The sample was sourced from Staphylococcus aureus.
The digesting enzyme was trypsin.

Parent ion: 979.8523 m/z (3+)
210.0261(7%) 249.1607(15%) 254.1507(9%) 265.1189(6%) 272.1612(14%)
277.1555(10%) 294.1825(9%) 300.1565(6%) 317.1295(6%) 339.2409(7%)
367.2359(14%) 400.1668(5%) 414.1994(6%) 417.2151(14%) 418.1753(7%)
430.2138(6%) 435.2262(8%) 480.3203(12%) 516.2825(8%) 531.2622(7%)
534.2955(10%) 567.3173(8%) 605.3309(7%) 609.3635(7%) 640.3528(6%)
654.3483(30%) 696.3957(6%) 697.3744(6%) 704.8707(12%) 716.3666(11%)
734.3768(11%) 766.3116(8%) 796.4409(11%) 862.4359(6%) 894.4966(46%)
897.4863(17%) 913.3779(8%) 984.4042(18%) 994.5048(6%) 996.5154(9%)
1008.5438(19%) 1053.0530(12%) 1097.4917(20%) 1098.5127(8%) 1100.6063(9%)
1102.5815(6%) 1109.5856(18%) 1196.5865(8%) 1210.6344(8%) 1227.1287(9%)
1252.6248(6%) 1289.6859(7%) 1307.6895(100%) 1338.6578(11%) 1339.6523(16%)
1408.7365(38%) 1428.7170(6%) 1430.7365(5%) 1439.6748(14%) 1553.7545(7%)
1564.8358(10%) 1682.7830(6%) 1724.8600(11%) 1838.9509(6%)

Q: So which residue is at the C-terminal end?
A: Lysine, i.e. K.

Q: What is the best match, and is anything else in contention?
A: GLTYVAEPIGVIC[+57.0215]GVTPTTNPTSTTIFK
P(correct): 0.99

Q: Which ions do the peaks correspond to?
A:
  294.1825 y(2)
  609.3635 y(5)
  696.3957 y(6)
  894.4966 y(8)
  1008.5438 y(9)
  1109.5856 y(10)
  1210.6344 y(11)
  1307.6895 y(12)
  654.3483 y(12)^2
  1408.7365 y(13)
  704.8707 y(13)^2
  1564.8358 y(15)
  1724.8600 y(16)
  1102.5815 y(21)^2
  272.1612 b(3)
  435.2262 b(4)
  534.2955 b(5)
  605.3309 b(6)
  734.3768 b(7)
  1100.6063 b(11)
  1430.7365 b(14)
  277.1555 y(2)-NH3
  1289.6859 y(12)-H2O
  254.1507 b(3)-H2O
  417.2151 b(4)-H2O
  516.2825 b(5)-H2O
  716.3666 b(7)-H2O
  265.1189 int(TY)
  300.1565 int(VAE)
  317.1295 int(C[+57.0215]GV)
  367.2359 int(PIGV)
  414.1994 int(PTTN)
  418.1753 int(C[+57.0215]GVT)
  430.2138 int(GVIC[+57.0215])
  480.3203 int(PIGVI)
  640.3528 int(PIGVIC[+57.0215])